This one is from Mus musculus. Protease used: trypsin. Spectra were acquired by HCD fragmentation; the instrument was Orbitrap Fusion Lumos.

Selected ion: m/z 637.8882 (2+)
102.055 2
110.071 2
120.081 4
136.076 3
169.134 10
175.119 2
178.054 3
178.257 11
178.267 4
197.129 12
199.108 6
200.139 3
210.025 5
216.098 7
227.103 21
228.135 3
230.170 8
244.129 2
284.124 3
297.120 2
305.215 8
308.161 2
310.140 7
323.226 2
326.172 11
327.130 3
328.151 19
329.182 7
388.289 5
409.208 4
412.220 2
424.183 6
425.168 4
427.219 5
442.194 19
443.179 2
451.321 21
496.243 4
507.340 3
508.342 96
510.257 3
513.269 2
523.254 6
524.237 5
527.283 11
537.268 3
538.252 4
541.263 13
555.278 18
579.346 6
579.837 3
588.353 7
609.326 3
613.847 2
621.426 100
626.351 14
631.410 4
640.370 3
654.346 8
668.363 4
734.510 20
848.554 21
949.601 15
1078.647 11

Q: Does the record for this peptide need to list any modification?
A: Yes. Modification(s): a TMTpro tag on K9.

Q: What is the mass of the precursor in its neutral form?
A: 1273.762 Da, i.e. (m/z − 1.00728) × 2.

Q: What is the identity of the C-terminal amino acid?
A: Lysine (K).

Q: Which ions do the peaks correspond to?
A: 451.321 y1 +K[TMTpro] | 508.342 y2 +G | 621.426 y3 +L | 734.510 y4 +I | 848.554 y5 +N | 949.601 y6 +T | 1078.647 y7 +E | 588.353 y8(2+) +P | 197.129 b2 +VP | 326.172 b3 +E | 427.219 b4 +T | 541.263 b5 +N | 654.346 b6 +I | 579.346 y8-18(2+) | 579.837 y8-17(2+) | 308.161 b3-18 | 409.208 b4-18 | 523.254 b5-18 | 524.237 b5-17 | 169.134 a2 | 513.269 a5 | 626.351 a6 | 199.108 PE-28 internal | 200.139 NI-28 internal | 216.098 TN internal | 227.103 PE internal | 228.135 NI internal | 310.140 PET-18 internal | 328.151 PET internal | 329.182 TNI internal | 442.194 PETN internal | 555.278 PETNI internal | 668.363 PETNIL internal | 102.055 immonium E | 305.215 whole tag

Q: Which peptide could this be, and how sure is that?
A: VPETNILGK[TMTpro]
Probability correct: 0.99

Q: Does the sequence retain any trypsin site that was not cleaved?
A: No.

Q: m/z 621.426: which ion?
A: m/z 621.426, ion y3, the last 3 residues (LGK), charge 1+.

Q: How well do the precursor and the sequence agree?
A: Against the calculated m/z of 637.8856, the error is +4.1 ppm.

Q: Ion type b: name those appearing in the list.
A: b2, b3, b4, b5 and b6.